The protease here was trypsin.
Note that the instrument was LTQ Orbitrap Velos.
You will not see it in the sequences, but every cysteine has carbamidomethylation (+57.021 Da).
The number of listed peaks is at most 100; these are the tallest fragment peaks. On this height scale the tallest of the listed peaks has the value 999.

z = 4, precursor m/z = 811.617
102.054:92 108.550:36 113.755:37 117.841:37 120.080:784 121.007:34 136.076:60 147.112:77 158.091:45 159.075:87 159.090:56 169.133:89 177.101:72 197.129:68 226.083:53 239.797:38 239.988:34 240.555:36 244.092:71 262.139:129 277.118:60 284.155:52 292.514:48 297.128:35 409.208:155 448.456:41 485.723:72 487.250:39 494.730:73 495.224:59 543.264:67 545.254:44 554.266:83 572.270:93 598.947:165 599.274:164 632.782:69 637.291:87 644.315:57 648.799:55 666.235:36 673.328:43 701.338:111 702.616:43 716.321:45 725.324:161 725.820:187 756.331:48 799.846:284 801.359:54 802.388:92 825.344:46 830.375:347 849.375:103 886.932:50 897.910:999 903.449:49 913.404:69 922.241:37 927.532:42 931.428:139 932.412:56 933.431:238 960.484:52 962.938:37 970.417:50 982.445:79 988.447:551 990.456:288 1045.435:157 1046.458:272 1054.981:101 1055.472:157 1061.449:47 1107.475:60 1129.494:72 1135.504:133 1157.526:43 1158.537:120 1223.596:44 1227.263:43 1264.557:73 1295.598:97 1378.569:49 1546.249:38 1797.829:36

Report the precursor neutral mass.
Neutral mass = 4 × (m/z − 1.00728) = 3242.439 Da.

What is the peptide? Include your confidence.
WRAETGETGFENAPVSSEHIDEQTYFDK (prob. 0.98)

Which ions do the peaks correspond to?
102.054: imm(E) | 120.080: imm(F) | 136.076: imm(Y) | 147.112: y1 | 159.075: internal TG | 159.090: imm(W) | 169.133: internal PV-CO | 197.129: internal PV | 226.083: internal EN-H2O | 244.092: internal EN | 262.139: y2 | 277.118: internal FE | 409.208: y3 | 485.723: b9-H2O++ | 494.730: b9++ | 543.264: b4 | 554.266: y4-H2O | 572.270: y4 | 598.947: y15+++ | 632.782: b11++ | 637.291: internal PVSSEH | 644.315: b5 | 673.328: y5 | 701.338: b6 | 716.321: b13-H2O++ | 725.324: b13++ | 725.820: b13++ iso1 | 756.331: y12++ | 799.846: y13++ | 802.388: a7 | 830.375: b7 | 849.375: y14++ | 897.910: y15++ | 913.404: b8-H2O | 931.428: b8 | 933.431: y16++ | 988.447: b9 | 990.456: y17++ | 1045.435: y8 | 1046.458: y18-NH3++ | 1054.981: y18++ | 1135.504: b10 | 1157.526: b21++ | 1158.537: y9 | 1264.557: b11 | 1295.598: y10